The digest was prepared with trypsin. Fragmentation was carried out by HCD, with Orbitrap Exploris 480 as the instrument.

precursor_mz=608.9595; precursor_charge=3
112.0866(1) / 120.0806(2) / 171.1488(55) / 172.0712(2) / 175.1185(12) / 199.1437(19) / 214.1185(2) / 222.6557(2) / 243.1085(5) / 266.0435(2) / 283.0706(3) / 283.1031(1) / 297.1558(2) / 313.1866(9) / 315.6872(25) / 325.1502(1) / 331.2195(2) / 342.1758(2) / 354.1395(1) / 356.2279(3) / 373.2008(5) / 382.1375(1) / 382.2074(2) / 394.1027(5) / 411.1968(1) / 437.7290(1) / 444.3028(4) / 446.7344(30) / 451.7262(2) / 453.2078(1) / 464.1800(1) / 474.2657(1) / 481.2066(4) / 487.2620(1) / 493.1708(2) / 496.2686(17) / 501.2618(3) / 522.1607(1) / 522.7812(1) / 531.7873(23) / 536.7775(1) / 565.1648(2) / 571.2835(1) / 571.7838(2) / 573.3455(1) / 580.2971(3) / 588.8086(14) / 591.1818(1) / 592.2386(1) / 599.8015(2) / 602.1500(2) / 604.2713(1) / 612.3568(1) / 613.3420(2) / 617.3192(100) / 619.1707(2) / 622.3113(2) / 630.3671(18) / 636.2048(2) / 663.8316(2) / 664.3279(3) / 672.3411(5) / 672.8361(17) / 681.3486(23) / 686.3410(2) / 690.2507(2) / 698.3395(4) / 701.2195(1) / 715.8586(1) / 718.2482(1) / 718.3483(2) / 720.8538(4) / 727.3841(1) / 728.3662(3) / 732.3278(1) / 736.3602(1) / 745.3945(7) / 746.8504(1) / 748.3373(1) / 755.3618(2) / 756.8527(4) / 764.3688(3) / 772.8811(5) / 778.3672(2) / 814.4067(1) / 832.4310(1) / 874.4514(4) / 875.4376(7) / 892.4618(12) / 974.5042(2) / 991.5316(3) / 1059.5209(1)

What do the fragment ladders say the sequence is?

Precursor at m/z 608.9595 and 3+, hence neutral mass 1823.857 Da.

y ladder as read from the C-terminus, with water plus a proton (19.018) as the base:
y1 175.1185: +156.1007 = R
y2 331.2195: +156.1010 = R
y3 444.3028: +113.0833 = L/I
y4 573.3455: +129.0427 = E
y5 630.3671: +57.0216 = G
y6 745.3945: +115.0274 = D
y7 892.4618: +147.0673 = F
y8 991.5316: +99.0698 = V
Last y ion to MH+: 833.33 = a stretch that the mass alone does not identify

b ions in order from the N-terminus, measured from a proton (1.007):
b2 199.1437: +198.1364 = a mass that would fit V + V
b3 313.1866: +114.0429 = N
b4 464.1800: +150.9934 = C(+47.98)
b5 592.2386: +128.0586 = Q

Across the two ladders, b 592.2386 to the complement of y 991.5316: 242.10 = a gap, perhaps N + Q

These singly charged ions give only part of the sequence: [198.1364]NC(triox)Q[242.10]VFDGELRR. L = Leu or Ile.

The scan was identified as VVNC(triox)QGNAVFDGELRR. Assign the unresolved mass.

VV weighs 198.137, for the gap of 198.1364.
GNA weighs 242.102, for the gap of 242.10.
Whole peptide: calculated 1823.858 Da, measured 1823.857.

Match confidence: probable
Matched peaks: [(175.1185, "y1+"), (331.2195, "y2+"), (444.3028, "y3+"), (222.6557, "y3++"), (573.3455, "y4+"), (630.3671, "y5+"), (315.6872, "y5++"), (745.3945, "y6+"), (373.2008, "y6++"), (892.4618, "y7+"), (446.7344, "y7++"), (991.5316, "y8+"), (496.2686, "y8++"), (531.7873, "y9++"), (588.8086, "y10++"), (617.3192, "y11++"), (681.3486, "y12++"), (756.8527, "y13++"), (199.1437, "b2+"), (313.1866, "b3+"), (464.1800, "b4+"), (592.2386, "b5+"), (612.3568, "y5-H2O+"), (613.3420, "y5-NH3+"), (727.3841, "y6-H2O+"), (728.3662, "y6-NH3+"), (874.4514, "y7-H2O+"), (875.4376, "y7-NH3+"), (437.7290, "y7-H2O++"), (974.5042, "y8-NH3+"), (487.2620, "y8-H2O++"), (522.7812, "y9-H2O++"), (580.2971, "y10-NH3++"), (672.3411, "y12-H2O++"), (672.8361, "y12-NH3++"), (748.3373, "y13-NH3++"), (171.1488, "a2+"), (172.0712, "GN internal"), (214.1185, "VN internal"), (243.1085, "GNA internal"), (266.0435, "NC(triox) internal"), (342.1758, "GNAV internal"), (394.1027, "NC(triox)Q internal"), (493.1708, "VNC(triox)Q internal"), (112.0866, "imm R-NH3"), (120.0806, "imm F")]